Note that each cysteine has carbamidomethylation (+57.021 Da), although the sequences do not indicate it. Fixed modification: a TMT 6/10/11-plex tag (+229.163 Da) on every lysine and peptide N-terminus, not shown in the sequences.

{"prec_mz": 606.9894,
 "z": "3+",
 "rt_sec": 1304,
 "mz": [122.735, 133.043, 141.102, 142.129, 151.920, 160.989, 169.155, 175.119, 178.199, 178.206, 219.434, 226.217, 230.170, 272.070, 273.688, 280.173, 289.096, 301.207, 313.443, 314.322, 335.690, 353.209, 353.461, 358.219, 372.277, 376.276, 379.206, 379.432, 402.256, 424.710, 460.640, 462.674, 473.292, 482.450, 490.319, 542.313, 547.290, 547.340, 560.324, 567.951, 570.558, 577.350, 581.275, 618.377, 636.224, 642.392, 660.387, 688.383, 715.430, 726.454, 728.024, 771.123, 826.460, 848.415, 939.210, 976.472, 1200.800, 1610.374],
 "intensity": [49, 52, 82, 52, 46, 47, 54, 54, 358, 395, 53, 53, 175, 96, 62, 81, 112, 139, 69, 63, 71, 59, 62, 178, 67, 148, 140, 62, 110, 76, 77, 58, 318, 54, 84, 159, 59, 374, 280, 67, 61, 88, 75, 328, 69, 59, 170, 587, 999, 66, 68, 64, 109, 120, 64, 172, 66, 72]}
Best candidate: ATASQCQQPAGNK - 0.99
Monoisotopic mass: 1817.9460 Da | Precursor mass error: +0.2 ppm | Explained intensity: 59% | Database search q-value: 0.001 | Protein: Adenylyl cyclase-associated protein 1 (Cap1, P40124) | Organism: Mus musculus | Termini: one end was not made by the enzyme
Annotated peaks: y1 at 376.276 | y2 at 490.319 | y3 at 547.340 | y4 at 618.377 | y5 at 715.430 | y5²⁺ at 358.219 | b1 at 301.207 | b2 at 402.256 | b3 at 473.292 | b4 at 560.324 | b5 at 688.383 | b6 at 848.415 | b7 at 976.472 | y6-NH3 at 826.460 | b4-H2O at 542.313 | a5 at 660.387 | int(QC) at 289.096 | imm. C(cam) at 133.043 | intact tag at 230.170

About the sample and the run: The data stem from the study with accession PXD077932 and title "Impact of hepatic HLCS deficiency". The sample under study is from Mus musculus. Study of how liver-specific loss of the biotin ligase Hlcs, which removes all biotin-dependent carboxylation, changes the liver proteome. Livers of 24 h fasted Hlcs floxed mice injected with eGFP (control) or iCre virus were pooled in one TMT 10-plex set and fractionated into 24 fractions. Sample details: run type: fraction series; material: liver; genotype: Hlcs floxed; time: 24 h fasted; tmt mix: eGFP-injected control and iCre-injected Hlcs liver knockout; fraction: 15. The protease here was trypsin. Tandem mass spectra were obtained on Orbitrap Fusion Lumos by means of HCD fragmentation.